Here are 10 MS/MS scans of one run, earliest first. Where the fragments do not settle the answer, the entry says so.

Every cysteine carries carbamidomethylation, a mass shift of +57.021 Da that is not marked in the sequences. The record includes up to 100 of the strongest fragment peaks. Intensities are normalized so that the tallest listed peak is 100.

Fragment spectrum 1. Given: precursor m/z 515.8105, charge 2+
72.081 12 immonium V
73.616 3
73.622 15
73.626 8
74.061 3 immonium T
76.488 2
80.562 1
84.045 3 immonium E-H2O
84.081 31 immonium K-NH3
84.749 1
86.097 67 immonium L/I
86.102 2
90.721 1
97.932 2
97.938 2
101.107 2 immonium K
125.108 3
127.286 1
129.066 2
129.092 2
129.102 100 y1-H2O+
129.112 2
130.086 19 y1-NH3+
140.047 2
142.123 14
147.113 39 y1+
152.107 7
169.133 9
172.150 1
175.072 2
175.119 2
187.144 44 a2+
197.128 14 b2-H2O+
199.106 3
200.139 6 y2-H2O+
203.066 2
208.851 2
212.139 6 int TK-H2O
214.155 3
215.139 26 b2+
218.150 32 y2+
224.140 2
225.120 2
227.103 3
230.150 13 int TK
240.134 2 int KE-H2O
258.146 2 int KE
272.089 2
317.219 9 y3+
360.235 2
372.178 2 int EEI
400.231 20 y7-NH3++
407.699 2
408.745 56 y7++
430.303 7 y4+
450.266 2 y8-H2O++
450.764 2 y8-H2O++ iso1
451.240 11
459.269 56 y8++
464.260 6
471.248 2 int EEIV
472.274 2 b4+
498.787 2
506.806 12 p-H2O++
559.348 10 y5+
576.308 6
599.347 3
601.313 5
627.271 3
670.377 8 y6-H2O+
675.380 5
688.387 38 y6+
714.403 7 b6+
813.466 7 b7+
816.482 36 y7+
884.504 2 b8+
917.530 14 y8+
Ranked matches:
1) LTKEEIVAK (99%)
Monoisotopic mass: 1029.6070 Da; Mass error: -0.5 ppm; Measured neutral mass: 1029.606 Da

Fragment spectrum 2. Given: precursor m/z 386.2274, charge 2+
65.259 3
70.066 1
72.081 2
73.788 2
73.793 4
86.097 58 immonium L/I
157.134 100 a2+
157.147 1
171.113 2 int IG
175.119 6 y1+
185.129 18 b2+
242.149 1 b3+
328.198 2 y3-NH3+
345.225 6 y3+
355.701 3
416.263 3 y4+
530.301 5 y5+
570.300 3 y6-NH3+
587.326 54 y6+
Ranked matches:
1) AIGNAGLR (99%)
Monoisotopic mass: 770.4399 Da; Mass error: +0.5 ppm; Measured neutral mass: 770.440 Da

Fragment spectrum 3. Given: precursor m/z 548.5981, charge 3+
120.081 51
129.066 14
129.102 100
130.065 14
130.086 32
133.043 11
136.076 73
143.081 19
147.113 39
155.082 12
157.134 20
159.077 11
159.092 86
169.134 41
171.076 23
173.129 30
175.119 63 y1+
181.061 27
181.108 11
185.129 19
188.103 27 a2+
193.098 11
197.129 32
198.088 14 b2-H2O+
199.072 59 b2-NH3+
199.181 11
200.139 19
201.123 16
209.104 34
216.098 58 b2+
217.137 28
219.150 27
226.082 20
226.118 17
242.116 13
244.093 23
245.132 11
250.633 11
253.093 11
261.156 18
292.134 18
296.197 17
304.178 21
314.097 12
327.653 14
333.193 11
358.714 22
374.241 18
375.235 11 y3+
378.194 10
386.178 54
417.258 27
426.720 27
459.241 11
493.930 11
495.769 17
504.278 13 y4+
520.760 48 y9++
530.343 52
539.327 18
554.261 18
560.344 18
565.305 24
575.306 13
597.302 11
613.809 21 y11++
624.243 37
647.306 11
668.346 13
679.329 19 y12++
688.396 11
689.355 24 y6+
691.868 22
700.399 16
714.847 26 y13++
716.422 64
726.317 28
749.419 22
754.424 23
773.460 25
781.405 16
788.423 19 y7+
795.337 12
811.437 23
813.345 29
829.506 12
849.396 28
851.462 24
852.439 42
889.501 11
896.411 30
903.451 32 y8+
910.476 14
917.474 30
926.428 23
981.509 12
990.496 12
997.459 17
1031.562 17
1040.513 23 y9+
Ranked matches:
1) NTAMSVHDVNAEVTR (99%)
Monoisotopic mass: 1642.7733 Da; Mass error: -0.5 ppm; Measured neutral mass: 1642.772 Da

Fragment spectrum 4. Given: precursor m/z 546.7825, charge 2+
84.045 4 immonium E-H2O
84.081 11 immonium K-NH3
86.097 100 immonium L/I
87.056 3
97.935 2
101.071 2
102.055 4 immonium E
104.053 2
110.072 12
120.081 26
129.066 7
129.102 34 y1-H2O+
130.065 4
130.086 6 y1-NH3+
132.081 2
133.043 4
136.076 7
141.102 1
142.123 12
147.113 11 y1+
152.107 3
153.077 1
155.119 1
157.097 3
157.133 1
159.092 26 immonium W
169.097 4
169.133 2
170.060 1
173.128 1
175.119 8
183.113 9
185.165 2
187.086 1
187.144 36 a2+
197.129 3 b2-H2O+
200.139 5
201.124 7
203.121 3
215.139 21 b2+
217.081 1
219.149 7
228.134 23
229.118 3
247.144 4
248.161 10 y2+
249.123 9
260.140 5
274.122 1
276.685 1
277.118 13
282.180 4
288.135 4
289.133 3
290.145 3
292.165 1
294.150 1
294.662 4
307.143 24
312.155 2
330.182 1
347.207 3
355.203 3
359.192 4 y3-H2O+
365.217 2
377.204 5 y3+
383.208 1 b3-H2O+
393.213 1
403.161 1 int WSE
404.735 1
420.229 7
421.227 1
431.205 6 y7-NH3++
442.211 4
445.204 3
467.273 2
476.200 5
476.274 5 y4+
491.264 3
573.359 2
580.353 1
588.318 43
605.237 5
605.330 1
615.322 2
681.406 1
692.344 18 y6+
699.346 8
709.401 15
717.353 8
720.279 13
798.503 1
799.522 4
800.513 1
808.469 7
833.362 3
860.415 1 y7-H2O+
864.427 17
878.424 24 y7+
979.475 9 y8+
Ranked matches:
1) ITWSEVETK (99%)
Monoisotopic mass: 1091.5499 Da; Mass error: +0.5 ppm; Measured neutral mass: 1091.550 Da

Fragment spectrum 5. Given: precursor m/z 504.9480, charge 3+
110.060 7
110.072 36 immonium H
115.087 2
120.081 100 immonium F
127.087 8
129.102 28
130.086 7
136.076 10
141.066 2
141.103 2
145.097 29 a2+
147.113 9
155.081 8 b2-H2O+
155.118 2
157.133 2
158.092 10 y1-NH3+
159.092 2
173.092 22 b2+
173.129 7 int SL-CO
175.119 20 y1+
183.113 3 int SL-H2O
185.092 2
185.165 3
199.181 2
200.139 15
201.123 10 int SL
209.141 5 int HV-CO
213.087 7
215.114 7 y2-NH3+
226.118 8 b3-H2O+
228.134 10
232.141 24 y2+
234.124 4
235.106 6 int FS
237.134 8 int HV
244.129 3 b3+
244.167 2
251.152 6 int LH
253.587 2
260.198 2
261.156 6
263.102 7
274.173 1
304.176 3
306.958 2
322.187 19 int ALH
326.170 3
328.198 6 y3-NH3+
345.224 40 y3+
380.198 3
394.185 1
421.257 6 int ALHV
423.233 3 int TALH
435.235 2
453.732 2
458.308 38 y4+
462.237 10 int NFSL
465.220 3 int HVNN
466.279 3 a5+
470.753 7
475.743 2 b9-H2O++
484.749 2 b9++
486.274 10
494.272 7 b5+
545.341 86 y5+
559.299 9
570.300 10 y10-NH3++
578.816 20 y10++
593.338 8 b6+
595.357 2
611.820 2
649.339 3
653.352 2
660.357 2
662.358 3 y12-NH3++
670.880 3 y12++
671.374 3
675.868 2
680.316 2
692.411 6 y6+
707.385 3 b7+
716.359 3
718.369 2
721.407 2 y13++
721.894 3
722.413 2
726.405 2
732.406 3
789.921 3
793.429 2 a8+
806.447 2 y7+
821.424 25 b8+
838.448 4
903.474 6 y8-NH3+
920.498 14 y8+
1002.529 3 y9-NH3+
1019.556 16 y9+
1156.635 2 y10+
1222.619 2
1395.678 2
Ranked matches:
1) ATALHVNNFSLLGR (99%)
Monoisotopic mass: 1511.8209 Da; Mass error: +0.9 ppm; Measured neutral mass: 1511.822 Da

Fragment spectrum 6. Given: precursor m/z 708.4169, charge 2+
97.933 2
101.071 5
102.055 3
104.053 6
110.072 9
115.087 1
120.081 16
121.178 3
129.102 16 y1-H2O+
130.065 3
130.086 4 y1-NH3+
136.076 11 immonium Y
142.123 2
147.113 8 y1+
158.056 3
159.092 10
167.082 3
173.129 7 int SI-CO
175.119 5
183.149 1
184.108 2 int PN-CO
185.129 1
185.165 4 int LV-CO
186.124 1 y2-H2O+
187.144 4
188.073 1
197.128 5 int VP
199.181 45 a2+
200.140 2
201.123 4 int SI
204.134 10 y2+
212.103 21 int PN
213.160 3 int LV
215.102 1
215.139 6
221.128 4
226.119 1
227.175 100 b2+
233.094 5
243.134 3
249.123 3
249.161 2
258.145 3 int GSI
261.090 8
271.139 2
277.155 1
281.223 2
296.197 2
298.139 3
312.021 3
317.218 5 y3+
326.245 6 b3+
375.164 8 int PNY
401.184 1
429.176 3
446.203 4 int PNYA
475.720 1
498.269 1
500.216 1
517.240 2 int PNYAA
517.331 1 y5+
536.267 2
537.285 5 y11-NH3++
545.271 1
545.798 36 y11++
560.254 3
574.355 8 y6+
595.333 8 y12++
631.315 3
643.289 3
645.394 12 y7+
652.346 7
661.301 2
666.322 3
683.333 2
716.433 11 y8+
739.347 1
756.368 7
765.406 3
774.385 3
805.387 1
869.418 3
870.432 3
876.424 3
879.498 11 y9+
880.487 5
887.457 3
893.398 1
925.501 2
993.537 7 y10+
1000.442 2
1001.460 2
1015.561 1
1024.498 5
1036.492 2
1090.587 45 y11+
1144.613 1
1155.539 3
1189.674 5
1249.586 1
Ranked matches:
1) ILVPNYAAGSIIGK (99%)
Monoisotopic mass: 1414.8184 Da; Mass error: +0.6 ppm; Measured neutral mass: 1414.819 Da

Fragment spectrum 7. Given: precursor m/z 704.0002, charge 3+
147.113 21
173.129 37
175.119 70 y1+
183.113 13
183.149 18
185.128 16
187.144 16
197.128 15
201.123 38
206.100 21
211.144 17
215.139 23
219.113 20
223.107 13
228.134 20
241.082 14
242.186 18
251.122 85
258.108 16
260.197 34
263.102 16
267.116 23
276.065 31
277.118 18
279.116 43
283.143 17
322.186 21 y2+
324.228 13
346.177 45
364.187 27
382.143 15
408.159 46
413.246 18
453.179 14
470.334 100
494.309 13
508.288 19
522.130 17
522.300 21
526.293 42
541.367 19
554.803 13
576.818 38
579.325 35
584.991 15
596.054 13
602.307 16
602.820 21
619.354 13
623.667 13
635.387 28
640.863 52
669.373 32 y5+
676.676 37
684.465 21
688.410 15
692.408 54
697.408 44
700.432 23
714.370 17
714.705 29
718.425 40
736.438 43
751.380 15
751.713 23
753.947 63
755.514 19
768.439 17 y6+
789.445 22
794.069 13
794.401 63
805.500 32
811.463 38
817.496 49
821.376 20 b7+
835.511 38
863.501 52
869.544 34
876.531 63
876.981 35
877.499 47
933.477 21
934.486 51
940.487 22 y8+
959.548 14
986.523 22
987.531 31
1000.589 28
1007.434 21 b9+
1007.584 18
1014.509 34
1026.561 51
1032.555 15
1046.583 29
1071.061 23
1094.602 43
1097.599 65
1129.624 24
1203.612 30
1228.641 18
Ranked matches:
1) YREGSLDGEYGDVSLFFR (90%)
Monoisotopic mass: 2108.9803 Da; Mass error: -0.7 ppm; Measured neutral mass: 2108.979 Da
Probably co-isolated: LAQSMAILAYVAR, charge 2, m/z 703.89; its peaks: 185.128 b2+ | 508.288 y4+ | 579.325 y5+ | 692.408 y6+ | 876.531 y8+ | 1094.602 y10+

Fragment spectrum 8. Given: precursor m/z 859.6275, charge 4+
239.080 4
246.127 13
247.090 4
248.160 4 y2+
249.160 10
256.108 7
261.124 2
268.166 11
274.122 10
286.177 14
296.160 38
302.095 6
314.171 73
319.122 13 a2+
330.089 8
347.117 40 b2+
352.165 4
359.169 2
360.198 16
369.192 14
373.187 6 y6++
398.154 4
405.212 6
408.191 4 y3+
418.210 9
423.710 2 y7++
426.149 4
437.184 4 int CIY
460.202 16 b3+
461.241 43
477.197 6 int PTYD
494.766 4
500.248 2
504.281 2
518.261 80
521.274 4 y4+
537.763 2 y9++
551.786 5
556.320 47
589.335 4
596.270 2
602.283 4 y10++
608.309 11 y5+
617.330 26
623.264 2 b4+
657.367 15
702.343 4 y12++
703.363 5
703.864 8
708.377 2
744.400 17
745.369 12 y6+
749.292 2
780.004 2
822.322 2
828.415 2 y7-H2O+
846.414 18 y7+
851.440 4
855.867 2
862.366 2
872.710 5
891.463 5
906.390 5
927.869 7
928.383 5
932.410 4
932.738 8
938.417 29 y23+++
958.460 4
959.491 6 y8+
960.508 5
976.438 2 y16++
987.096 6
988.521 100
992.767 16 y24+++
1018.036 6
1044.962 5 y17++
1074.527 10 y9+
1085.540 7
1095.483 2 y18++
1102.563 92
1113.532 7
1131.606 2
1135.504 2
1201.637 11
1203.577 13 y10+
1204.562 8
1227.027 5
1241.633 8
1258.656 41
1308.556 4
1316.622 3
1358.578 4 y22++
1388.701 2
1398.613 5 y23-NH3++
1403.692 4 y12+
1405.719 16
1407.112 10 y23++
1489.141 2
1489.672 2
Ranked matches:
1) WCIYPTYDFTHCLCDSIEDITHSLCTK (99%)
Monoisotopic mass: 3434.4716 Da; Mass error: +2.7 ppm; Measured neutral mass: 3434.481 Da

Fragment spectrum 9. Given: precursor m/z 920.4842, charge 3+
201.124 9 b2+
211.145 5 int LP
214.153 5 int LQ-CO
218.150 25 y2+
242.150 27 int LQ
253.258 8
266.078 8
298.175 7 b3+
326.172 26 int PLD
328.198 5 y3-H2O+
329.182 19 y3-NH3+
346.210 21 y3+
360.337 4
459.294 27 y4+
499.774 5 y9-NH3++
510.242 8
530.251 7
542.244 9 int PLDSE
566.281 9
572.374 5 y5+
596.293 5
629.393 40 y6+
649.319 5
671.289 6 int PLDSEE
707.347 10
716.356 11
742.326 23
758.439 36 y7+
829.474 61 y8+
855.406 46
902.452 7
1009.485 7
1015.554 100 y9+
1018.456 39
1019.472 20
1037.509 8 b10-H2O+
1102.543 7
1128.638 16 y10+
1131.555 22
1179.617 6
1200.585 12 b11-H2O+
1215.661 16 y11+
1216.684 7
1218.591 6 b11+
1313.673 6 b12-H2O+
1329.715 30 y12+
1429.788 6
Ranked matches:
1) SLPLDSEEALYLVNSLWAEGLLQAK (99%)
Monoisotopic mass: 2758.4429 Da; Mass error: -4.4 ppm; Measured neutral mass: 2758.431 Da

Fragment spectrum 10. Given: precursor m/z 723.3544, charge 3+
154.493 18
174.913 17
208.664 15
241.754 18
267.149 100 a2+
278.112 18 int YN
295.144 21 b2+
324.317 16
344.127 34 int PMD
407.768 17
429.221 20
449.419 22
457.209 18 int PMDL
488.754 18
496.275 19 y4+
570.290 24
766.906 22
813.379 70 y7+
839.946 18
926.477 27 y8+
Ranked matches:
1) FFPMDLLYNTLDAMSYVK (60%)
2) none of these (40%)
Measured neutral mass: 2167.041 Da

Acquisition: Organism: Nematostella vectensis. Protease for the digest: trypsin. Mass spectrometer Q Exactive, fragmentation HCD.